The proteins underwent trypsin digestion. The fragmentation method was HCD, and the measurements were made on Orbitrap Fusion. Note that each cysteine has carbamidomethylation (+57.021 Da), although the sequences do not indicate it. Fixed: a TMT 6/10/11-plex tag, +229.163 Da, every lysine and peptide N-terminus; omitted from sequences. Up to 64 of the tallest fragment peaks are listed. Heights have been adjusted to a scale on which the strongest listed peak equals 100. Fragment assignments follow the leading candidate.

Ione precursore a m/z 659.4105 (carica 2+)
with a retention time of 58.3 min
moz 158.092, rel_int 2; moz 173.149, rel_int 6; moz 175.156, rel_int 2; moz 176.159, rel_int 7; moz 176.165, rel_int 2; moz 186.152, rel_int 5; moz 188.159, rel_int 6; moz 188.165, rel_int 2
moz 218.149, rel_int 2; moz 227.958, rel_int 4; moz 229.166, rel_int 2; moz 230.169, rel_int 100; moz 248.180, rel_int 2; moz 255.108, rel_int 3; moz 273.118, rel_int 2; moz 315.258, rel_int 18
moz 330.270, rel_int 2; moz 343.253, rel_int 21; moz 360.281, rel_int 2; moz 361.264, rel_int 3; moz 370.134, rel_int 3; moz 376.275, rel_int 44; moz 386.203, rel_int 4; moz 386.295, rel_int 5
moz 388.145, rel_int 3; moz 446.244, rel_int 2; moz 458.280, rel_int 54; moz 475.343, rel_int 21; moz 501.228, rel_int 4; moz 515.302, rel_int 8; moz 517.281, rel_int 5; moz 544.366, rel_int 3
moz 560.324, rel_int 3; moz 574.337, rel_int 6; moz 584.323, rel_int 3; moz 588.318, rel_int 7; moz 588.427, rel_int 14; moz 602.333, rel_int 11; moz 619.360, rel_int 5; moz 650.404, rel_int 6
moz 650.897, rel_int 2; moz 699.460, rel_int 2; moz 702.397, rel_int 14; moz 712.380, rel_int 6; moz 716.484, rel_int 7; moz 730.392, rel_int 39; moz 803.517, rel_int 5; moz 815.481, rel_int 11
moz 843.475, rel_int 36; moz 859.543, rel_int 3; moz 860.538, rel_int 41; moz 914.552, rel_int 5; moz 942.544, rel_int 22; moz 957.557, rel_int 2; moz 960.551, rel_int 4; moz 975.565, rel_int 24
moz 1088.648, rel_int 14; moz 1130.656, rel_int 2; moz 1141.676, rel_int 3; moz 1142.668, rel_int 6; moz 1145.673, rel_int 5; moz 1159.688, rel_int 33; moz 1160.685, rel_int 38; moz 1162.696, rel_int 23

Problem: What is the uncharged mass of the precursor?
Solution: Subtract 1.00728 from the m/z and multiply the result by 2: 1316.806 Da.

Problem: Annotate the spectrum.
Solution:
y1 376.28
y2 475.34
y3 588.43
y4 716.48
y5 803.52
y6 860.54
y7 975.57
b1 343.25
b2 458.28
b3 515.30
b4 602.33
b5 730.39
b6 843.48
b7 942.54
y4-NH3 699.46
y7-H2O 957.56
b4-H2O 584.32
b5-H2O 712.38
a1 315.26
a4 574.34
a5 702.40
a6 815.48
a7 914.55
precursor-H2O^2 650.40
precursor-NH3^2 650.90
GSQ-H2O internal 255.11
GSQ internal 273.12
GSQL internal 386.20
DGSQ internal 388.15
tag ion 230.17

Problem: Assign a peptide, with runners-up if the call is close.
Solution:
1. LDGSQLVK, high, 99%

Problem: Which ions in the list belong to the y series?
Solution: y1, y2, y3, y4, y5, y6 and y7.

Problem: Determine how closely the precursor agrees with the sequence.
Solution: Calc. m/z 659.4107, error -0.4 ppm.

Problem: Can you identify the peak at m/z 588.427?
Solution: The signal at m/z 588.427 corresponds to y3, namely the last 3 residues (LVK), charge 1+.